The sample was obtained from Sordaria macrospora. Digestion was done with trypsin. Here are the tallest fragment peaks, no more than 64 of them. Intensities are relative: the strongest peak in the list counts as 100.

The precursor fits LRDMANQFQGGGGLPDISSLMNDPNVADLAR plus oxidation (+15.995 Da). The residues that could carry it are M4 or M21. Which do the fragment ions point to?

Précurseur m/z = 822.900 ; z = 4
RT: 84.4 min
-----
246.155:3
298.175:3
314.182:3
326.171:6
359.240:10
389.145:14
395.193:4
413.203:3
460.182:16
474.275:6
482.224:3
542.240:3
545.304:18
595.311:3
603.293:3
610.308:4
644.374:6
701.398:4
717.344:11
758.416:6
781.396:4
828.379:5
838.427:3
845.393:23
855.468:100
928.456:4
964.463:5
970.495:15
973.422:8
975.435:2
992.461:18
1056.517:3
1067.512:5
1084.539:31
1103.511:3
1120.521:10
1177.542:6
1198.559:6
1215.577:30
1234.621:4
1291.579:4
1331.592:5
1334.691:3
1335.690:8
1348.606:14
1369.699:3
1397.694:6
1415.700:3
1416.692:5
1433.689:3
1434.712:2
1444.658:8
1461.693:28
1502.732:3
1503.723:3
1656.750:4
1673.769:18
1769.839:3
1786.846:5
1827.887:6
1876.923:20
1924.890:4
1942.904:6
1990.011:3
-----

M4 fits b7 at 845.393, y11 at 1215.577 and b14 at 1461.693; the alternative, M21, fails to. The site turns out to be M4: LRDM(ox)ANQFQGGGGLPDISSLMNDPNVADLAR.

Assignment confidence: 0.99
Interpreted peaks:
mz,ion
246.16,y2
359.24,y3
545.30,y5
644.37,y6
758.42,y7
855.47,y8
970.50,y9
1084.54,y10
1215.58,y11
1415.70,y13
1502.73,y14
1827.89,y17
1056.52,y21^2
603.29,b5
845.39,b7
992.46,b8
1120.52,b9
1177.54,b10
1291.58,b12
1348.61,b13
1461.69,b14
1673.77,b16
1786.85,b17
1067.51,y10-NH3
1198.56,y11-NH3
1397.69,y13-H2O
781.40,b7-CH4SO
975.44,b8-NH3
1331.59,b13-NH3
1444.66,b14-NH3
1656.75,b16-NH3
1769.84,b17-NH3
1942.90,b19-H2O
964.46,a8
1433.69,a14
326.17,internal-LPD
413.20,internal-PDIS
1503.72,y14 iso1